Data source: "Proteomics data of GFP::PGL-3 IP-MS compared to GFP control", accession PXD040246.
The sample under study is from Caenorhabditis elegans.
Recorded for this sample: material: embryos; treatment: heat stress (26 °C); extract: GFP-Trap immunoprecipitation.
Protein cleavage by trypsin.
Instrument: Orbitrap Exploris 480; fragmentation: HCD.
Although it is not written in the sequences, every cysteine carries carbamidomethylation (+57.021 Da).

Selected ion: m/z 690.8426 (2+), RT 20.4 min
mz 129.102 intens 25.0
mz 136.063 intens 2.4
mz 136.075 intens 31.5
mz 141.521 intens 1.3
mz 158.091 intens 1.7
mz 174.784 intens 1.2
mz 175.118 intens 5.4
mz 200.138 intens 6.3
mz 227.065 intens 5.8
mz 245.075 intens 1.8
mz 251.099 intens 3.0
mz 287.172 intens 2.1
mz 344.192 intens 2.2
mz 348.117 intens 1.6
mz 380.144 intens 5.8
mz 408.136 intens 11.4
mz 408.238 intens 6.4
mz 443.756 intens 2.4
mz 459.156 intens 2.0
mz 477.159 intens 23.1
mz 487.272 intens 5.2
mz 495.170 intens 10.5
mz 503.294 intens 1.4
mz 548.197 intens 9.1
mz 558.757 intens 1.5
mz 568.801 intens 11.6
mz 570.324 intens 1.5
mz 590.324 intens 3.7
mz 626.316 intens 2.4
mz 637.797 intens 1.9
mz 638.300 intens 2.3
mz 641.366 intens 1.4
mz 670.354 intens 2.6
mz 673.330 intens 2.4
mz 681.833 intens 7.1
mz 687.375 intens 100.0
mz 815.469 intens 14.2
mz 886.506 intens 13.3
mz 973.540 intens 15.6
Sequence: (ac)-SDYSAKPSGSLAR, 99%
Error: +1.8 ppm
Share of listed intensity explained: 87%
Cleavages seen: 9 of 12
Organism: Caenorhabditis elegans
Observed mass: 1379.671 Da
Annotated peaks: imm Y at 136.075; y1-NH3 at 158.091; y1 at 175.118; int. AK at 200.138; b2-H2O at 227.065; b2 at 245.075; int. YS at 251.099; int. SAK at 287.172; y7²⁺ at 344.192; a3 at 380.144; b3 at 408.136; y8²⁺ at 408.238; y9²⁺ at 443.756; b4-H2O at 477.159; y10²⁺ at 487.272; b4 at 495.170; y5 at 503.294; b5-H2O at 548.197; y11²⁺ at 568.801; y6 at 590.324; y12²⁺ at 626.316; y7-NH3 at 670.354; prec-H2O²⁺ at 681.833; y7 at 687.375; y8 at 815.469; y9 at 886.506; y10 at 973.540